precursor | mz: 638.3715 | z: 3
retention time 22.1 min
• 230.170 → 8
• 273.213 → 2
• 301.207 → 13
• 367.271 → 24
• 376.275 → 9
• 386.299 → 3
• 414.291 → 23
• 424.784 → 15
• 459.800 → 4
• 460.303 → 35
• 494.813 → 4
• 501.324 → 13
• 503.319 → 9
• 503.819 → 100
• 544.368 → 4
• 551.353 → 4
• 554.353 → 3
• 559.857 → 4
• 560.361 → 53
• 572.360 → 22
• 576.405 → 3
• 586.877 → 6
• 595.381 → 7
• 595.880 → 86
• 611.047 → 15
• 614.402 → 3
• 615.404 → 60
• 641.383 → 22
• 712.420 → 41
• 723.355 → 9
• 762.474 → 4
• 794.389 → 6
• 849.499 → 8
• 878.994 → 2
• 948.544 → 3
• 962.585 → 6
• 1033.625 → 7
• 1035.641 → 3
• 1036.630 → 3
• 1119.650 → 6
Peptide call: (tmt)-AISAC(triox)ALSADK(tmt)K(tmt) [0.90]
Precursor mass error: +1.0 ppm
Share of listed intensity explained: 68%
Bond coverage: 11 of 11
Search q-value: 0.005
Residues the ladder does not order: none
Ions assigned:
  230.170 tag ion
  273.213 a1
  301.207 b1
  367.271 y2++
  376.275 y1
  386.299 a2
  414.291 b2
  424.784 y3++
  460.303 y4++
  494.813 y5-H2O++
  501.324 b3
  503.819 y5++
  544.368 a4
  551.353 y6-H2O++
  554.353 b4-H2O
  560.361 y6++
  572.360 b4
  586.877 y7-H2O++
  595.880 y7++
  723.355 b5
  794.389 b6

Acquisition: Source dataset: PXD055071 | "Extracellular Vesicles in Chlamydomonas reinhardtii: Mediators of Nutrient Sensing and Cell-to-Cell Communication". Biological source: Chlamydomonas reinhardtii. Conditions of this sample: material: extracellular vesicles from culture medium. The peptides result from digestion with trypsin. Measured on Orbitrap Fusion (HCD).